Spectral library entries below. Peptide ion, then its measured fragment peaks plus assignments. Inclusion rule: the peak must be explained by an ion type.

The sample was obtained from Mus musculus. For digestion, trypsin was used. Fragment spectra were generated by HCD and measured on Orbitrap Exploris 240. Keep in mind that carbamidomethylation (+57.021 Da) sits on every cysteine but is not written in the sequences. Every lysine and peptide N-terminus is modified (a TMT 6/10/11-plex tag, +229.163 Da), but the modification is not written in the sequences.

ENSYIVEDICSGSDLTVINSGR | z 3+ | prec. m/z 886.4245
112.085 | 2 "imm(R-NH3)"; 133.041 | 12 "imm(C(cam))"; 136.074 | 15 "imm(Y)"; 145.059 | 2 "internal-SG"; 158.090 | 4 "y1-NH3"; 173.126 | 1 "internal-TV-CO";
175.116 | 9 "y1"; 183.110 | 2 "internal-TV-H2O"; 185.162 | 3 "internal-IV-CO"; 201.120 | 11 "internal-TV"; 202.079 | 2 "internal-NS"; 213.157 | 2 "internal-IV";
215.111 | 2 "y2-NH3"; 215.136 | 1 "internal-LT"; 220.072 | 3 "internal-CS-CO"; 227.063 | 3 "internal-ED-H2O"; 228.131 | 2 "internal-IN"; 229.115 | 9 "internal-VE";
230.056 | 2 "internal-CS-H2O"; 230.166 | 6 "whole tag"; 232.089 | 1 "internal-SGS"; 232.137 | 5 "y2"; 245.073 | 6 "internal-ED"; 248.066 | 4 "internal-CS";
260.083 | 2 "internal-GSD"; 287.076 | 3 "internal-CSG-H2O"; 302.142 | 3 "y3-NH3"; 305.086 | 2 "internal-CSG"; 312.150 | 3 "internal-DLT-H2O"; 319.168 | 7 "y3";
330.161 | 2 "internal-DLT"; 344.140 | 15 "internal-VED"; 347.114 | 3 "internal-SGSD"; 359.207 | 4 "b1"; 416.182 | 6 "y4-NH3"; 433.209 | 20 "y4";
457.221 | 2 "internal-IVED"; 473.248 | 6 "b2"; 529.262 | 3 "y5-NH3"; 532.284 | 4 "a3"; 542.270 | 4 "b3-H2O"; 546.290 | 28 "y5";
560.279 | 24 "b3"; 645.357 | 18 "y6"; 695.344 | 16 "a4"; 705.328 | 7 "b4-H2O"; 723.339 | 83 "b4"; 746.402 | 26 "y7";
808.426 | 12 "a5"; 836.421 | 100 "b5"; 841.474 | 1 "y8-H2O"; 859.485 | 26 "y8"; 907.492 | 3 "a6"; 935.488 | 29 "b6";
957.489 | 1 "y9-NH3"; 974.510 | 12 "y9"; 1036.533 | 2 "a7"; 1061.540 | 10 "y10"; 1064.528 | 15 "b7"; 1100.547 | 2 "y11-H2O";
1118.560 | 21 "y11"; 1161.549 | 2 "b8-H2O"; 1162.534 | 3 "b8-NH3"; 1179.553 | 65 "b8"; 1187.583 | 4 "y12-H2O"; 1205.591 | 26 "y12";
1292.635 | 8 "b9"; 1347.614 | 3 "y13-H2O"; 1348.602 | 5 "y13-NH3"; 1365.619 | 21 "y13"; 1478.704 | 2 "y14"; 1593.728 | 2 "y15"
Confidence: 99%

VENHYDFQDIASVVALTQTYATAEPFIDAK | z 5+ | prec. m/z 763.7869
120.079 | 16 "imm(F)"; 136.074 | 15 "imm(Y)"; 173.090 | 6 "internal-AT"; 201.084 | 7 "internal-AE"; 217.130 | 19 "internal-PF-CO"; 229.115 | 7 "internal-DI";
230.110 | 5 "internal-TQ"; 230.167 | 13 "whole tag"; 245.125 | 12 "internal-PF"; 265.116 | 5 "internal-TY"; 376.271 | 28 "y1"; 391.154 | 5 "internal-DFQ";
447.306 | 33 "y2"; 458.273 | 5 "b2"; 460.270 | 13 "y6(2+)"; 473.233 | 6 "internal-PFID"; 494.233 | 20 "b6(2+)"; 562.331 | 67 "y3";
567.765 | 8 "b7(2+)"; 631.795 | 15 "b8(2+)"; 632.297 | 15 "b8(2+) 13C"; 675.413 | 31 "y4"; 680.299 | 6 "b9-H2O(2+)"; 680.794 | 9 "b9-NH3(2+)";
689.306 | 100 "b9(2+)"; 709.371 | 12 "b4"; 745.847 | 20 "b10(2+)"; 746.349 | 33 "b10(2+) 13C"; 781.365 | 24 "b11(2+)"; 781.866 | 28 "b11(2+) 13C";
815.875 | 62 "b12-H2O(2+)"; 822.479 | 7 "y5"; 824.883 | 25 "b12(2+)"; 865.407 | 25 "b13-H2O(2+)"; 872.430 | 8 "b5"; 874.419 | 6 "b13(2+)";
919.532 | 29 "y6"; 923.946 | 14 "b14(2+)"; 987.459 | 6 "b6"; 1048.567 | 6 "y7"
Confidence: 99%

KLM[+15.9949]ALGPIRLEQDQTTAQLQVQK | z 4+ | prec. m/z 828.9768
173.089 | 5 "internal-TA"; 200.100 | 9 "internal-AQ"; 230.166 | 47 "whole tag"; 242.146 | 13 "internal-QL"; 294.212 | 5 "b1(2+)"; 350.754 | 7 "b2(2+)";
376.270 | 62 "y1"; 424.271 | 6 "b3(2+)"; 459.789 | 7 "b4(2+)"; 486.316 | 8 "y2-H2O"; 487.300 | 23 "y2-NH3"; 504.327 | 100 "y2";
516.330 | 11 "b5(2+)"; 544.840 | 9 "b6(2+)"; 587.420 | 9 "b1"; 603.393 | 95 "y3"; 647.375 | 25 "b13(3+)"; 690.060 | 13 "b14(3+)";
700.499 | 6 "b2"; 713.440 | 7 "y4-H2O"; 714.421 | 38 "y4-NH3"; 719.443 | 7 "b9-NH3(2+)"; 723.742 | 11 "b15(3+)"; 724.080 | 25 "b15(3+) 13C";
731.449 | 69 "y4"; 757.424 | 12 "b16(3+)"; 781.104 | 9 "b17(3+)"; 823.788 | 14 "b18(3+)"; 844.531 | 42 "y5"; 849.019 | 5 "b11(2+)";
955.562 | 10 "y6-NH3"; 970.558 | 19 "b13(2+)"; 972.587 | 16 "y6"; 1034.585 | 12 "b14(2+)"; 1043.625 | 8 "y7"; 1085.108 | 8 "b15(2+)";
1135.635 | 8 "b16(2+)"; 1144.668 | 5 "y8"; 1171.149 | 10 "b17(2+)"; 1235.176 | 9 "b18(2+)"; 1373.776 | 6 "y10"
Confidence: 99%

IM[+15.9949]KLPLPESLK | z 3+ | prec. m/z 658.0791
230.166 | 100 "whole tag"; 315.254 | 25 "a1"; 343.248 | 13 "b1"; 376.269 | 49 "y1"; 401.741 | 4 "y5(2+)"; 424.271 | 6 "b3(2+)";
480.812 | 14 "b4(2+)"; 489.352 | 19 "y2"; 529.338 | 5 "b5(2+)"; 576.383 | 24 "y3"; 636.745 | 35 "p-CH4SO(3+)"; 705.422 | 10 "y4";
802.473 | 65 "y5"; 896.616 | 8 "b4-CH4SO"; 1012.604 | 25 "y7"; 1125.693 | 6 "y8"
Confidence: 99%

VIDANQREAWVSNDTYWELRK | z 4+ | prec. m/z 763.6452
136.074 | 32 "imm(Y)"; 159.089 | 69 "imm(W)"; 230.167 | 100 "whole tag"; 301.239 | 20 "a1"; 316.123 | 7 "internal-WE"; 323.229 | 35 "y3(2+)";
329.234 | 27 "b1"; 376.270 | 41 "y1"; 442.316 | 14 "b2"; 480.787 | 6 "y5(2+)"; 513.790 | 11 "b7(2+)"; 515.343 | 14 "y2-NH3";
557.341 | 82 "b3"; 578.311 | 12 "b8(2+)"; 612.841 | 88 "y7(2+)"; 628.376 | 24 "b4"; 628.424 | 30 "y3-NH3"; 645.450 | 9 "y3";
706.866 | 28 "b10(2+)"; 718.858 | 6 "y9-NH3(2+)"; 727.372 | 7 "y9(2+)"; 742.417 | 21 "b5"; 756.399 | 21 "b11(2+)"; 757.463 | 32 "y4-NH3";
759.394 | 11 "p-NH3(4+)"; 759.642 | 13 "p-NH3(4+) 13C"; 770.888 | 38 "y10(2+)"; 774.488 | 5 "y4"; 790.910 | 7 "b12-H2O(2+)"; 799.914 | 9 "b12(2+)";
820.423 | 30 "y11(2+)"; 832.412 | 49 "y18(3+)"; 870.475 | 10 "b6"; 892.767 | 7 "b20(3+)"; 908.448 | 10 "y20(3+)"; 913.461 | 21 "y12(2+)";
914.448 | 54 "b14(2+)"; 943.541 | 17 "y5-NH3"; 948.976 | 13 "y13(2+)"; 955.964 | 11 "b15-H2O(2+)"; 960.565 | 8 "y5"; 964.971 | 23 "b15(2+)";
1013.499 | 8 "y14(2+)"; 1014.001 | 13 "y14(2+) 13C"; 1046.500 | 9 "b16(2+)"; 1047.003 | 17 "b16(2+) 13C"; 1106.599 | 7 "y6-NH3"; 1209.622 | 9 "b9-NH3";
1540.773 | 7 "y10"
Confidence: 99%

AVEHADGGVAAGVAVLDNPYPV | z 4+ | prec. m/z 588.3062
110.070 | 6 "imm(H)"; 136.074 | 7 "imm(Y)"; 143.116 | 4 "internal-VA-CO"; 171.110 | 4 "internal-VA"; 185.162 | 3 "internal-VL-CO"; 200.100 | 1 "internal-AAG";
201.120 | 1 "internal-VE-CO"; 212.100 | 1 "internal-NP"; 213.156 | 2 "internal-VL"; 215.136 | 76 "y2"; 228.130 | 2 "internal-GVA"; 229.115 | 3 "internal-VE";
230.074 | 7 "internal-DN"; 230.166 | 2 "whole tag"; 233.125 | 12 "internal-PY-CO"; 261.119 | 3 "internal-PY"; 299.166 | 2 "internal-GVAA"; 301.110 | 1 "internal-ADGG";
327.125 | 2 "internal-DNP"; 328.181 | 2 "internal-VLD"; 333.687 | 14 "b4(2+)"; 343.156 | 7 "internal-LDN"; 369.205 | 5 "b5(2+)"; 375.160 | 2 "internal-NPY";
400.269 | 3 "b2"; 426.718 | 14 "b6(2+)"; 440.206 | 2 "internal-LDNP"; 442.223 | 2 "internal-VLDN"; 446.222 | 1 "b7-H2O(2+)"; 455.228 | 12 "b7(2+)";
474.733 | 6 "b8-H2O(2+)"; 475.245 | 2 "y4"; 483.738 | 100 "b8(2+)"; 524.267 | 4 "b9-H2O(2+)"; 529.310 | 10 "b3"; 533.271 | 71 "b9(2+)";
559.784 | 5 "b10-H2O(2+)"; 568.789 | 70 "b10(2+)"; 595.303 | 3 "b11-H2O(2+)"; 604.307 | 32 "b11(2+)"; 623.813 | 3 "b12-H2O(2+)"; 632.818 | 86 "b12(2+)";
638.371 | 2 "a4"; 666.367 | 7 "b4"; 682.350 | 14 "b13(2+)"; 708.865 | 1 "b14-H2O(2+)"; 717.868 | 12 "b14(2+)"; 737.401 | 4 "b5";
852.427 | 5 "b6"; 909.449 | 1 "b7"; 966.467 | 5 "b8"; 1037.540 | 1 "a9"; 1065.534 | 4 "b9"; 1136.572 | 2 "b10";
1207.607 | 1 "b11"; 1264.629 | 2 "b12"
Confidence: 99%